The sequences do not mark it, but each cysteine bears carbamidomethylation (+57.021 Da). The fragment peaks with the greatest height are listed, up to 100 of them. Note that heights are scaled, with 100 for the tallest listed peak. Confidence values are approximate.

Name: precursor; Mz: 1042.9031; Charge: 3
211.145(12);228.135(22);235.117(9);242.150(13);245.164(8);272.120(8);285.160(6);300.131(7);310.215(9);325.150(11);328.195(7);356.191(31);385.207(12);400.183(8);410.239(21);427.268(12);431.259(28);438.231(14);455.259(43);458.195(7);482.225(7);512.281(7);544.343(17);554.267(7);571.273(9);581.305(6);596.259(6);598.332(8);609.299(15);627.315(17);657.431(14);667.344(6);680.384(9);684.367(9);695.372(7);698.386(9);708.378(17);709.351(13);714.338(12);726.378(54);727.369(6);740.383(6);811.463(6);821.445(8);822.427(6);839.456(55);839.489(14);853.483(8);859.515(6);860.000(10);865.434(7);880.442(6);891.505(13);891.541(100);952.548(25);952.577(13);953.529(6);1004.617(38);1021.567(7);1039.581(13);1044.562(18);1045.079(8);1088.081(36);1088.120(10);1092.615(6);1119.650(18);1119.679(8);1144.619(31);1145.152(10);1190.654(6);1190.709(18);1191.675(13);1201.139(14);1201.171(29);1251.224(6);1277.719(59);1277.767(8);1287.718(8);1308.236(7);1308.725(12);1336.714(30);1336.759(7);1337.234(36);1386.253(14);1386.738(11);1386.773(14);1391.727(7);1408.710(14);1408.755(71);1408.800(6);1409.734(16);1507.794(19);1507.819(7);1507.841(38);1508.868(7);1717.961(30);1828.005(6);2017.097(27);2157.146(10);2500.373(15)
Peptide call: GGLQVGDVILSANGQPIVMSADLPHLIGNLK
Assignment confidence: almost certain, 99%
Molecular formula: C138H232N38O42S; Calculated mass: 3125.6907 Da; Mass error: -1.0 ppm; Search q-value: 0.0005; Order not shown by the fragments: G1-L3, N13-Q15, P16-I17, P24-H25, G28-K31
Peak assignments:
m/z 431.259: y4
m/z 544.343: y5
m/z 657.431: y6
m/z 891.541: y8
m/z 1004.617: y9
m/z 1119.650: y10
m/z 1190.709: y11
m/z 1277.719: y12
m/z 1408.755: y13
m/z 1507.841: y14
m/z 1717.961: y16
m/z 2017.097: y19
m/z 1044.562: y20++
m/z 1088.081: y21++
m/z 1144.619: y22++
m/z 1201.171: y23++
m/z 2500.373: y24
m/z 1308.236: y25++
m/z 1336.714: y26++
m/z 1386.253: y27++
m/z 228.135: b3
m/z 356.191: b4
m/z 455.259: b5
m/z 512.281: b6
m/z 627.315: b7
m/z 726.378: b8
m/z 839.456: b9
m/z 952.548: b10
m/z 1039.581: b11
m/z 1409.734: b15
m/z 1828.005: y17-H2O
m/z 2157.146: y21-H2O
m/z 438.231: b5-NH3
m/z 609.299: b7-H2O
m/z 708.378: b8-H2O
m/z 709.351: b8-NH3
m/z 821.445: b9-H2O
m/z 822.427: b9-NH3
m/z 1021.567: b11-H2O
m/z 1092.615: b12-H2O
m/z 1391.727: b15-H2O
m/z 328.195: a4
m/z 427.268: a5
m/z 698.386: a8
m/z 811.463: a9
m/z 211.145: int. PI
m/z 235.117: int. PH
m/z 242.150: int. LQ
m/z 300.131: int. NGQ
m/z 385.207: int. GDVI
m/z 400.183: int. QVGD

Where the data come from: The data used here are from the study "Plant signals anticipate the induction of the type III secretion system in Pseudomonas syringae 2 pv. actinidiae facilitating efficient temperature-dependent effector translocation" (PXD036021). Organism of origin: Pseudomonas syringae. Culture supernatants concentrated (3 kDa), acetone precipitated, solubilized in urea/thiourea/CHAPS, trypsin digested; micro-LC C18, TripleTOF 5600+, DDA and DIA (SWATH) label-free. Sample details: material: culture supernatant (secretome); medium: hrp-inducing minimal medium (HIM). enzyme=trypsin. Acquisition instrument: TripleTOF 5600.